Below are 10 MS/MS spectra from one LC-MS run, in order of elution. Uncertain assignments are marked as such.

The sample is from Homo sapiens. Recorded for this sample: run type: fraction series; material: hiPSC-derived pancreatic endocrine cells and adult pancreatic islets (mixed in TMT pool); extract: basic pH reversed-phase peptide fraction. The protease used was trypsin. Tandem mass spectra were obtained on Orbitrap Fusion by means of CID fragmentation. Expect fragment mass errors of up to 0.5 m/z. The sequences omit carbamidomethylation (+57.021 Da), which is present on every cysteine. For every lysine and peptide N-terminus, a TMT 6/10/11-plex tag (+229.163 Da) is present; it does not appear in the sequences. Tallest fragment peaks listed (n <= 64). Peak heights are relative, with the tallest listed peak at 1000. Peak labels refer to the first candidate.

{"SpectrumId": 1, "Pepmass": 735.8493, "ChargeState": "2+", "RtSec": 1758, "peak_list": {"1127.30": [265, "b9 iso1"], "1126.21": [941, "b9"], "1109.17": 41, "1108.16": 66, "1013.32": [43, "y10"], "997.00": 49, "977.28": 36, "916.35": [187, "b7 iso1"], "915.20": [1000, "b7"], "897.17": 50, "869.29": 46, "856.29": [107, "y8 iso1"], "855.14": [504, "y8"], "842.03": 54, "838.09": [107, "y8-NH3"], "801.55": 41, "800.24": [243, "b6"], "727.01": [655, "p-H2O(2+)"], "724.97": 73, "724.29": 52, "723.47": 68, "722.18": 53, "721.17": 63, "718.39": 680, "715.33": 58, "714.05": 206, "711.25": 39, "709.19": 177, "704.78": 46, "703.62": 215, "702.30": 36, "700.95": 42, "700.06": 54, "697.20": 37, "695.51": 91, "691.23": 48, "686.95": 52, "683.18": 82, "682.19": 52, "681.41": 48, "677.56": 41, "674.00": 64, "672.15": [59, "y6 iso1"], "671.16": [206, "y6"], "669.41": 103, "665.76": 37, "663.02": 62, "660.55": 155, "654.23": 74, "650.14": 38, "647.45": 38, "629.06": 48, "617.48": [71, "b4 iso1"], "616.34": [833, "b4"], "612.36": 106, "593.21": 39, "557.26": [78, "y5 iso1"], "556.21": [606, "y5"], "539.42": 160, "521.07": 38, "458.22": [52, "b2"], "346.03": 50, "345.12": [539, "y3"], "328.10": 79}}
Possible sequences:
1. VEGTPSDPNPND, probability 0.80

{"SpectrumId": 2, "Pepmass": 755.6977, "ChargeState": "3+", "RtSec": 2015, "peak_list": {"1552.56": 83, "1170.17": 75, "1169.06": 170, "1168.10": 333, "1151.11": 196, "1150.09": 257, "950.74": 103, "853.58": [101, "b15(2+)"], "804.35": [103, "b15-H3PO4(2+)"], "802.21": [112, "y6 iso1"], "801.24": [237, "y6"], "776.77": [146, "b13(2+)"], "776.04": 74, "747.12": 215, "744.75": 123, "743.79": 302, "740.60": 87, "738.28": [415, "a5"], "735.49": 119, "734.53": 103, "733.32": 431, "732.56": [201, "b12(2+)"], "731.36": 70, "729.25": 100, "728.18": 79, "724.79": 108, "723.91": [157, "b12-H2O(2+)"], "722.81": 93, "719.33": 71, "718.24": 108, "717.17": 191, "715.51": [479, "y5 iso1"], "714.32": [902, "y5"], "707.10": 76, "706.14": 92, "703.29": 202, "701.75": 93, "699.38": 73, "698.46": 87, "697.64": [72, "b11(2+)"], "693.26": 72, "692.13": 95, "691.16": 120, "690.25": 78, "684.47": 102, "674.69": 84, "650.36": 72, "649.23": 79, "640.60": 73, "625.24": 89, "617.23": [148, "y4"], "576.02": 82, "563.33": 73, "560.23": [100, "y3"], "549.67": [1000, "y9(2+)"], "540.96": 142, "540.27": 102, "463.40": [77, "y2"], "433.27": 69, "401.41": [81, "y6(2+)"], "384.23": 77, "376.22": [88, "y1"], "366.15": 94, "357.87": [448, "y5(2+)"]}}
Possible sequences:
1. SQGS[Phospho]PEDSAPQASPGPSK, probability 0.70
2. SQGSPEDS[Phospho]APQASPGPSK, probability 0.05

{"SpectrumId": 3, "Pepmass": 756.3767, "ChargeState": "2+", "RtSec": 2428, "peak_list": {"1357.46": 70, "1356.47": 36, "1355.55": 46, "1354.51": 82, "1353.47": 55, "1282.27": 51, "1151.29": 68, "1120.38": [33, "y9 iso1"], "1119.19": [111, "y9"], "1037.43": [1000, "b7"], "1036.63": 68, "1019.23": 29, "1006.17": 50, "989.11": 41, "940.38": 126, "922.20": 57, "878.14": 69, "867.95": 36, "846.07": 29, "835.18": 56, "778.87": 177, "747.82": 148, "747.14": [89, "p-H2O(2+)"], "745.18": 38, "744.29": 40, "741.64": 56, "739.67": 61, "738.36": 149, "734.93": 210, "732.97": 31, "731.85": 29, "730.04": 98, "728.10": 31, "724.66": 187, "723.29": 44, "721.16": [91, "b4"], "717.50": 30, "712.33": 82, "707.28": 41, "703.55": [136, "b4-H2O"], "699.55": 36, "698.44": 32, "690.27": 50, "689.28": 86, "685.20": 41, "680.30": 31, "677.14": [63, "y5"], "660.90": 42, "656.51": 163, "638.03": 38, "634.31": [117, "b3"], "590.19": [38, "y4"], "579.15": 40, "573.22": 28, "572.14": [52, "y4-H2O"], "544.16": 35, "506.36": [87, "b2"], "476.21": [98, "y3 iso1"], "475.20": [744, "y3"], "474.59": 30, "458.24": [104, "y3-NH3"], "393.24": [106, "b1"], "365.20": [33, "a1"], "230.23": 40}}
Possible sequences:
1. YLQSNSN[Deamidated]NWR, probability 0.98
Modifications: deamidation on N7
Bonds covered: 7 of 9
Protein's organism: Homo sapiens

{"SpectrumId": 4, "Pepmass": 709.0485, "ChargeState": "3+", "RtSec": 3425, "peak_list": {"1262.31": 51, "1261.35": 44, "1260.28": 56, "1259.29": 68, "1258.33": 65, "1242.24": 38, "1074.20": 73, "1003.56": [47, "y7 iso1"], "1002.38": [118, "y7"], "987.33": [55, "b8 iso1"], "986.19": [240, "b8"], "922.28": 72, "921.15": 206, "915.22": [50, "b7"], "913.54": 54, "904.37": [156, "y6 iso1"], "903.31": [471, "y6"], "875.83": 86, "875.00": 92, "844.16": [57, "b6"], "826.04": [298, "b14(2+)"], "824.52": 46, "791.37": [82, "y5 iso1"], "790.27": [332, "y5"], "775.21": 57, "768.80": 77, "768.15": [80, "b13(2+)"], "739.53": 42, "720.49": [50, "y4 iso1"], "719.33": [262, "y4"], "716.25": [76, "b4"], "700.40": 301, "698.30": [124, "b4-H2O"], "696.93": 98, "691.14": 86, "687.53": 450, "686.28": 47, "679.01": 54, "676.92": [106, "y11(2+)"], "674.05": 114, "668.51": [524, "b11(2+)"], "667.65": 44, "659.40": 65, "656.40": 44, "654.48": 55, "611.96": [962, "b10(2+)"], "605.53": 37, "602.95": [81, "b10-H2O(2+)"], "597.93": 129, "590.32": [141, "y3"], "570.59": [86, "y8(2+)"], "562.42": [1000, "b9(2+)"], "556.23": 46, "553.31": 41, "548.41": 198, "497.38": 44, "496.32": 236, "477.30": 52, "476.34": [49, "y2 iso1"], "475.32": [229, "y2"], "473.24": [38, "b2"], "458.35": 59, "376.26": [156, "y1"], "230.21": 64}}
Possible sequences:
1. NEQN[Deamidated]GAAAHVIAEDVK, probability 0.90
2. NEQ[Deamidated]NGAAAHVIAEDVK, probability 0.05
Modifications: deamidation on N4
Bonds covered: 13 of 15
Protein's organism: Homo sapiens

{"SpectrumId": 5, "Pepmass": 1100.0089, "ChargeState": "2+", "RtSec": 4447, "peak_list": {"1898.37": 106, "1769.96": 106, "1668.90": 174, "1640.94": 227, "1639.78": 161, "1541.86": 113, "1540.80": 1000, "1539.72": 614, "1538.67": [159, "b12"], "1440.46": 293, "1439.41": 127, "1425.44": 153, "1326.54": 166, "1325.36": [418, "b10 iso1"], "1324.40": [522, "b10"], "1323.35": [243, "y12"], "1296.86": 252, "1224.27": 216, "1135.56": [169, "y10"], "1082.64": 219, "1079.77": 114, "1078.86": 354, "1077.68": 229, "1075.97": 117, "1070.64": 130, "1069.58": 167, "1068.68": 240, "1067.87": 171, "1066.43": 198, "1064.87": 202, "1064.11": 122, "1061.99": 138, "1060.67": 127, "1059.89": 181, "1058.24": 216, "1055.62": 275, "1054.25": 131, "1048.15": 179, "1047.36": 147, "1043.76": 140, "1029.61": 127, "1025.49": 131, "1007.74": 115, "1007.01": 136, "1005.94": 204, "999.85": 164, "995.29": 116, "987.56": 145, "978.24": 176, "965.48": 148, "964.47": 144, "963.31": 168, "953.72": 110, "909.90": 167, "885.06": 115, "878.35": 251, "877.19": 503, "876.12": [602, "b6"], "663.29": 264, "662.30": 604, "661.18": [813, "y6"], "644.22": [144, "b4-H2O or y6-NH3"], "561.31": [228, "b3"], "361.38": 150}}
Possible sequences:
1. MAETVDTSEMVN[Deamidated]GATEQR, probability 0.50

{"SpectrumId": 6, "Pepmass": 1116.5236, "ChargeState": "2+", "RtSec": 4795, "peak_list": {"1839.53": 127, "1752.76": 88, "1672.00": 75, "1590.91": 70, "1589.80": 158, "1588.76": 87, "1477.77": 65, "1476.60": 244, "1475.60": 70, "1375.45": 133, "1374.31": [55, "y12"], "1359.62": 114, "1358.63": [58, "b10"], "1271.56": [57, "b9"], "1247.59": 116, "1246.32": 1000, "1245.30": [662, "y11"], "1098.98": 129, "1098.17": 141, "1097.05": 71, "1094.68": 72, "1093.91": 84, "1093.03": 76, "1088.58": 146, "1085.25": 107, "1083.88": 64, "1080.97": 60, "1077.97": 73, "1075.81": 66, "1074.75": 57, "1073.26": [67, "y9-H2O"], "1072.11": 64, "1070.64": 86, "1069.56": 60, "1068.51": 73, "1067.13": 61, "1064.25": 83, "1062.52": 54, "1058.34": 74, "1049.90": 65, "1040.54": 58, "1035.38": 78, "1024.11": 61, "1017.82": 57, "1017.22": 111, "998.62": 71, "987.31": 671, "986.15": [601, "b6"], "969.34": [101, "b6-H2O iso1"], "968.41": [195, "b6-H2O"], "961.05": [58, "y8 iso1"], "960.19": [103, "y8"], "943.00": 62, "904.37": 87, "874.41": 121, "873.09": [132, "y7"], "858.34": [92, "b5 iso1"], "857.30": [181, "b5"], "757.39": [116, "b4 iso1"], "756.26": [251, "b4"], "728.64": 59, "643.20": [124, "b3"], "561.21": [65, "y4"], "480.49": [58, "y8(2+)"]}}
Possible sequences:
1. YSYLTEPGMSPQSPCER picked at isotope +1, probability 0.60
2. YSYLTEPGMSPQ[Deamidated]SPCER, probability 0.40

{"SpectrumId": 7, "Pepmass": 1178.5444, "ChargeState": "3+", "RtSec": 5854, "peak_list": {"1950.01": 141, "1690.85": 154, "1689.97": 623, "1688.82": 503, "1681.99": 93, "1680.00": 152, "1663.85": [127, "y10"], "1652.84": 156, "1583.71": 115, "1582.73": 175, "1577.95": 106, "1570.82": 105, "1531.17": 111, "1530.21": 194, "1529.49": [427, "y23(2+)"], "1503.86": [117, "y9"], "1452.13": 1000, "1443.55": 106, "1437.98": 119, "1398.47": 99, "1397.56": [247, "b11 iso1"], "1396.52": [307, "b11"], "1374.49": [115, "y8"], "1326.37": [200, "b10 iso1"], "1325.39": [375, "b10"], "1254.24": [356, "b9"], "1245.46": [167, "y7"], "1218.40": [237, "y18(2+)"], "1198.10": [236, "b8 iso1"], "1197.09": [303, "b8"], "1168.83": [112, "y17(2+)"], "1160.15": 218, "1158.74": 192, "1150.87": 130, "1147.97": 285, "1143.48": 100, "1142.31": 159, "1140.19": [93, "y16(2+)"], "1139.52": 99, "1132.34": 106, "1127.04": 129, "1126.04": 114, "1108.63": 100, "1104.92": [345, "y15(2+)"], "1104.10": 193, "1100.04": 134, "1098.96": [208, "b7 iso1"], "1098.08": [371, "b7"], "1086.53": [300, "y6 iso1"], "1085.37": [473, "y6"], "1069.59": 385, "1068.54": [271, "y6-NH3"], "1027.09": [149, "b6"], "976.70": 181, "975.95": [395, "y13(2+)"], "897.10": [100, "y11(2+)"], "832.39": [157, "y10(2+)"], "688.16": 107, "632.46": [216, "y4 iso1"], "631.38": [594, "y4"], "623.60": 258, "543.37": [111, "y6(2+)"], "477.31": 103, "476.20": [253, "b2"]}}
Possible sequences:
1. MDACCCAVGAAWGTECEECPKPGTK picked at isotope +1, probability 0.99
Modifications: only the fixed ones
Bonds covered: 15 of 24
Protein's organism: Homo sapiens

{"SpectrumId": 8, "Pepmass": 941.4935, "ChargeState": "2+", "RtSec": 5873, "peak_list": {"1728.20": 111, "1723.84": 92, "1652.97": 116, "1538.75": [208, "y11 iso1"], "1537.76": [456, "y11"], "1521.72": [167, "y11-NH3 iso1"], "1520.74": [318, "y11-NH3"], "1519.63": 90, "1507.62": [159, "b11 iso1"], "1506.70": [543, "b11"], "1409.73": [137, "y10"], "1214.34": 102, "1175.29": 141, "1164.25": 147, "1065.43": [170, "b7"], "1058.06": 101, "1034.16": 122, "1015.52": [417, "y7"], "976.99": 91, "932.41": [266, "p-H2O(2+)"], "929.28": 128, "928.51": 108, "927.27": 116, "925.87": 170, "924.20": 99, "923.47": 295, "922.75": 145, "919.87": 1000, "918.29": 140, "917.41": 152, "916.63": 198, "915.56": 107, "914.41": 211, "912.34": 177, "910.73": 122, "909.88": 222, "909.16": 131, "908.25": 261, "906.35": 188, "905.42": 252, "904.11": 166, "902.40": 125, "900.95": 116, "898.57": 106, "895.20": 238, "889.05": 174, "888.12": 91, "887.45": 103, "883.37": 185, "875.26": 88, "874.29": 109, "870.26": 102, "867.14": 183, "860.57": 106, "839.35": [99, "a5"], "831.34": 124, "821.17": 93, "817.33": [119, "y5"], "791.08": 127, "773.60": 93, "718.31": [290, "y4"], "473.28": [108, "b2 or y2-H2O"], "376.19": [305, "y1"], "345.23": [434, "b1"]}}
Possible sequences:
1. N[Deamidated]QSFCPTVNLDK, probability 0.90
2. NQ[Deamidated]SFCPTVNLDK, probability 0.10
Modifications: deamidation on N1
Bonds covered: 6 of 11
Protein's organism: Homo sapiens

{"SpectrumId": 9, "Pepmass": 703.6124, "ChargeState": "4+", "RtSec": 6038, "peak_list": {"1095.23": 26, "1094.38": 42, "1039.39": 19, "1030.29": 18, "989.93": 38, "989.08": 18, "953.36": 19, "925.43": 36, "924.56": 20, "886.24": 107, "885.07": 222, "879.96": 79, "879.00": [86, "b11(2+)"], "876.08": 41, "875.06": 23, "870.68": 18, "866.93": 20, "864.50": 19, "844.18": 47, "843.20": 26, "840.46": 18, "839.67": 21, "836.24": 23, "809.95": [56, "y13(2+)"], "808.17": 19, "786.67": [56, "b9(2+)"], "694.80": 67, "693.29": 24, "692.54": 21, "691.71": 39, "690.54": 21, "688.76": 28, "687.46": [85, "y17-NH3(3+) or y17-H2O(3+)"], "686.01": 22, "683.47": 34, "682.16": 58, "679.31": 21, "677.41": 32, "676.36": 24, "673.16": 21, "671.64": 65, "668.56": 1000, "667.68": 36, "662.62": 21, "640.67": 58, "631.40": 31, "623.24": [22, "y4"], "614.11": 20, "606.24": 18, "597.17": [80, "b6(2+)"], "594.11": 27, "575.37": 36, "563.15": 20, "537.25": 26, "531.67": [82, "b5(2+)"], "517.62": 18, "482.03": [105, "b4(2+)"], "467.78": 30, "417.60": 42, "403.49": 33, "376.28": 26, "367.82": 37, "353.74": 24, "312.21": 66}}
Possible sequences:
1. KFVEVMSEYNATQSDYRER picked at isotope +1, probability 0.98
Modifications: only the fixed ones
Bonds covered: 6 of 18
Protein's organism: Homo sapiens

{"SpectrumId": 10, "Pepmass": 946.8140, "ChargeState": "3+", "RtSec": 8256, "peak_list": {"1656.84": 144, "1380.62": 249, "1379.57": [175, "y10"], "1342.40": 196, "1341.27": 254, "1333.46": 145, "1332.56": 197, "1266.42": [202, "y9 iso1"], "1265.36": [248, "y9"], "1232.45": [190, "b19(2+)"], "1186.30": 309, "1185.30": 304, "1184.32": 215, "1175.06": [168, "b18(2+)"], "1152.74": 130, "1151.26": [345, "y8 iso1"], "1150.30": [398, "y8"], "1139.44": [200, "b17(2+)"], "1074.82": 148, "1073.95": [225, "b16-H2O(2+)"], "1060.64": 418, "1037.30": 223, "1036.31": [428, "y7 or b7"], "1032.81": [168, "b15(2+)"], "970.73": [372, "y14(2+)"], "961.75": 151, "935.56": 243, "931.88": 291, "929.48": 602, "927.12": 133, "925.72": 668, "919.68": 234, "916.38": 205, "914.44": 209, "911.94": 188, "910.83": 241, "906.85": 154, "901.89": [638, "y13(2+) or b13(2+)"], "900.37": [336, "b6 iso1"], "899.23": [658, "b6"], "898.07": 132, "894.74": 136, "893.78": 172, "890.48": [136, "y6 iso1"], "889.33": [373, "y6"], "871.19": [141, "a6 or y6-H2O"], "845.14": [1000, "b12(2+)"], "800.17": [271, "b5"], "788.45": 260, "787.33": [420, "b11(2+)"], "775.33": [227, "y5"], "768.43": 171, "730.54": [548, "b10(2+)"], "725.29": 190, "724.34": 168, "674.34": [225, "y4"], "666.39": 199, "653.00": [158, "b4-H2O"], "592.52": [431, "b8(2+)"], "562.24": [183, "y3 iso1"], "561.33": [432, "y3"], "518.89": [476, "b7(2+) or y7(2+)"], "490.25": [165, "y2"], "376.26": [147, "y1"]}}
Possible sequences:
1. NVNNEVHFFENN[Deamidated]NFNTIANK, probability 0.60
2. NVNNEVHFFENNNFN[Deamidated]TIANK, probability 0.15
3. NVNNEVHFFENNN[Deamidated]FNTIANK, probability 0.15
Protein's organism: Homo sapiens